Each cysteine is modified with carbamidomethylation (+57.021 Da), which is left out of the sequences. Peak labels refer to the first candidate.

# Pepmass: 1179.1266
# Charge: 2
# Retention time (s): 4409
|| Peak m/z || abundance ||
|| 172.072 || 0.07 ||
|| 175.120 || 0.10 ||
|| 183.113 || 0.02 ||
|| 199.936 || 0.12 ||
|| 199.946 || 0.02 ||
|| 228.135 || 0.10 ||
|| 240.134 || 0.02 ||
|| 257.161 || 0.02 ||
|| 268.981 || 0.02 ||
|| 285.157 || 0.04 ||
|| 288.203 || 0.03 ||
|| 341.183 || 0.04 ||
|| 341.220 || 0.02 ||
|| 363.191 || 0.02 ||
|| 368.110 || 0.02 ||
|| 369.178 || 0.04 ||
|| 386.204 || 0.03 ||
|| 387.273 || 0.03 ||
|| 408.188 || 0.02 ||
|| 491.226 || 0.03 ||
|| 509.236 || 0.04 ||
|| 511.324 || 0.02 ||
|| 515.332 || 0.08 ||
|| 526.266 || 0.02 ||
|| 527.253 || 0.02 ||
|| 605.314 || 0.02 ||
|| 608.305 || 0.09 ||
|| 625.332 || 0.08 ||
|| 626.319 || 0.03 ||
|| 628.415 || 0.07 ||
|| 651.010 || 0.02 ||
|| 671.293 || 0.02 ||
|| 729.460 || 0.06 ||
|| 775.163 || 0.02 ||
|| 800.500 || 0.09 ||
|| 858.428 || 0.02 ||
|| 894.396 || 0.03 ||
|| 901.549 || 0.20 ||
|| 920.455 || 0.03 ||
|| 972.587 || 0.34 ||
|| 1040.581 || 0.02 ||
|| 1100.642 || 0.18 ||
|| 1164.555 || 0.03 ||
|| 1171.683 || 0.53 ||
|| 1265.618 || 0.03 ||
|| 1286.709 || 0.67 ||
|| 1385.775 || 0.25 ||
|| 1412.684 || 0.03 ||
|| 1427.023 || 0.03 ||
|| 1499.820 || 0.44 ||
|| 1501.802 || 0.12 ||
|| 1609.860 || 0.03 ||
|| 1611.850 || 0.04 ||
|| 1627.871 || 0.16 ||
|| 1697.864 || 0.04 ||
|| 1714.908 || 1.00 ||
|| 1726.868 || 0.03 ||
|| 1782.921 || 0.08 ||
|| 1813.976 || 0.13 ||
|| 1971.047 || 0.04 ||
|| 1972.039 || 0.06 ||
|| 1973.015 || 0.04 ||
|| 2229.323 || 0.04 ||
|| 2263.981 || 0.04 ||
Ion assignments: 175.120 is y1, 288.203 is y2, 387.273 is y3, 515.332 is y4, 628.415 is y5, 729.460 is y6, 800.500 is y7, 901.549 is y8, 972.587 is y9, 1100.642 is y10, 1171.683 is y11, 1286.709 is y12, 1385.775 is y13, 1499.820 is y14, 1627.871 is y15, 1714.908 is y16, 1813.976 is y17, 1972.039 is y19, 172.072 is b2, 285.157 is b3, 386.204 is b4, 858.428 is b9, 1609.860 is y15-H2O, 369.178 is b4-NH3, 526.266 is b6-H2O, 527.253 is b6-NH3, 625.332 is b7-H2O, 626.319 is b7-NH3, 257.161 is a3, 228.135 is internal NL, 341.220 is internal LQV
Best match: GNLTGTVSQNVDAQATATLQVLR
Estimated probability: 99%
Next best: none close
PTMs: none
Formula: C98H169N31O36
Bonds covered: 20 of 22
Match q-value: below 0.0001
From protein: Substrate-binding domain-containing protein (FUT82_05285, A0AAE6M7F8)
Location: 229-251
Order not shown by the fragments: G1-N2, G5-T6

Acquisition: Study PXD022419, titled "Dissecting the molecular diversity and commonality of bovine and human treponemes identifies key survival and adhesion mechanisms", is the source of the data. Experimental condition: organism: Treponema phagedenis; material: cell pellet. Digestion protease: trypsin. MS/MS acquired on Q Exactive.